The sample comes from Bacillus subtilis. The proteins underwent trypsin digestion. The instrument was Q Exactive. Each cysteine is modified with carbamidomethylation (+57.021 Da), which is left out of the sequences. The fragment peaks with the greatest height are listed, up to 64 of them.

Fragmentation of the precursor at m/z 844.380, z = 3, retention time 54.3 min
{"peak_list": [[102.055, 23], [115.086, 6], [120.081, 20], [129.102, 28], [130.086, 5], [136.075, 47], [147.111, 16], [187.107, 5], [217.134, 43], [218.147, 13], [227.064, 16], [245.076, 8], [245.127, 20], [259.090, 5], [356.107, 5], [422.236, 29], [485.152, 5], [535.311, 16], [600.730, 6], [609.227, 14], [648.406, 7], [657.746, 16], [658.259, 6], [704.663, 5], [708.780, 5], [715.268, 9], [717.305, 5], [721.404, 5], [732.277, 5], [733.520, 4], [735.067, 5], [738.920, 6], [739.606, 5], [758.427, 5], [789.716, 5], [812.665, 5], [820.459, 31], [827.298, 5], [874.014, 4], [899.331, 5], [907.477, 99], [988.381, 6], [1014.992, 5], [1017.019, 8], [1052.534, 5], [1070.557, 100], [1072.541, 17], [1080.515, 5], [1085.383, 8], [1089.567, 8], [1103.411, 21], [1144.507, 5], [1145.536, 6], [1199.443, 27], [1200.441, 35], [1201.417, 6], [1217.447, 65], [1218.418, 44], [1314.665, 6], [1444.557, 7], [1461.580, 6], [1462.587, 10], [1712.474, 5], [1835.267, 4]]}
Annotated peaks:
m/z 147.111: y1 +K
m/z 218.147: y2 +A
m/z 422.236: y4 +GF
m/z 535.311: y5 +L
m/z 648.406: y6 +L
m/z 820.459: y8 +GD
m/z 907.477: y9 +S
m/z 1070.557: y10 +Y
m/z 1314.665: y12 +PF
m/z 1014.992: y18++
m/z 245.076: b2 +ED
m/z 988.381: b8
m/z 1103.411: b9 +D
m/z 1217.447: b10 +N
m/z 609.227: b10++
m/z 657.746: b11++ +P
m/z 1461.580: b12 +F
m/z 129.102: y1-H2O
m/z 130.086: y1-NH3
m/z 1052.534: y10-H2O
m/z 227.064: b2-H2O
m/z 356.107: b3-H2O
m/z 485.152: b4-H2O
m/z 899.331: b7-H2O
m/z 1085.383: b9-H2O
m/z 1199.443: b10-H2O
m/z 1200.441: b10-NH3
m/z 1444.557: b12-NH3
m/z 102.055: a1
m/z 217.134: PF-CO internal
m/z 245.127: PF internal
m/z 259.090: EE internal
m/z 120.081: Imm-F
m/z 136.075: Imm-Y
Match: EDEEEERADNPFYSGDLLGFAK
Confidence in the match: confident
Calculated monoisotopic mass: 2530.1136 Da
Bond coverage: 14 of 21